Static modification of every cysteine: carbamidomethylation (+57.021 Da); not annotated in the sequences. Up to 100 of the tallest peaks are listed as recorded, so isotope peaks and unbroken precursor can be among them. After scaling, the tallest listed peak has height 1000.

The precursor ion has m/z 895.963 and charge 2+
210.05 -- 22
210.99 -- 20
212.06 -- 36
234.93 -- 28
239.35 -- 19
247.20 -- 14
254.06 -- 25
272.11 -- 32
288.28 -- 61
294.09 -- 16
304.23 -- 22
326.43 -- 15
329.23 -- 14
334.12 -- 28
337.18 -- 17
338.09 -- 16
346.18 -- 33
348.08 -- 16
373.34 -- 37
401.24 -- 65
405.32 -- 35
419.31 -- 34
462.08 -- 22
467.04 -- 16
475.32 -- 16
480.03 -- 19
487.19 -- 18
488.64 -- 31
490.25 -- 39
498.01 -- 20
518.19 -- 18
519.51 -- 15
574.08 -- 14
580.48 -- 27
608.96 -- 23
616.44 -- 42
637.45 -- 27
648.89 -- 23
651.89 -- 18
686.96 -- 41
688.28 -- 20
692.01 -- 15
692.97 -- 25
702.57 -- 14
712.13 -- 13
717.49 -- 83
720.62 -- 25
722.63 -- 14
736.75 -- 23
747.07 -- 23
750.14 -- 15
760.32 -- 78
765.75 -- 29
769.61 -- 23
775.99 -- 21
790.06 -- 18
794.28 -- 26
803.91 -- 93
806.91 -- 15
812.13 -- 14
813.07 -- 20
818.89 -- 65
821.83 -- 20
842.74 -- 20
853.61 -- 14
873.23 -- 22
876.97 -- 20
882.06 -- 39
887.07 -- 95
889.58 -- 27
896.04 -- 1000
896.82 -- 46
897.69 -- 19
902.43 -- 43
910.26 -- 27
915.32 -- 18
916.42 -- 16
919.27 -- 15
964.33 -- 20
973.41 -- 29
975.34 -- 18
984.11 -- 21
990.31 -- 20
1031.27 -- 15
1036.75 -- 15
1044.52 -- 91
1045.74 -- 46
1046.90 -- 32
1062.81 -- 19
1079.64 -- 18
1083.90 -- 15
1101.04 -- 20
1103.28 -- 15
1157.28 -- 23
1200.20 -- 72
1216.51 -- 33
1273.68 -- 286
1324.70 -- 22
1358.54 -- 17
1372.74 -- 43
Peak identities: 304.23 (y2) | 717.49 (y5) | 902.43 (y7) | 973.41 (y8) | 1044.52 (y9) | 1216.51 (y11) | 608.96 (y11++) | 1273.68 (y12) | 637.45 (y12++) | 1372.74 (y13) | 686.96 (y13++) | 803.91 (y15++) | 272.11 (b3) | 419.31 (b4) | 889.58 (b10) | 1324.70 (b14) | 254.06 (b3-H2O) | 401.24 (b4-H2O) | 490.25 (a5) | 887.07 (p-H2O++)
Top hit: AISFVGGDAAGKHIYER
Match confidence: high, 99%
PTMs: none | Elemental formula: C80H123N23O24 | Calculated mass: 1789.9111 Da | Backbone bonds with an ion: 11 of 16 | Organism: Caenorhabditis elegans

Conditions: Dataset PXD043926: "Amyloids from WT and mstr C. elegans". Sample source (organism): Caenorhabditis elegans. The digestion used trypsin. Peptides were fragmented with HCD and the spectra were recorded on Orbitrap Fusion Lumos. Fragment masses are of low resolution, good to about 0.5 m/z.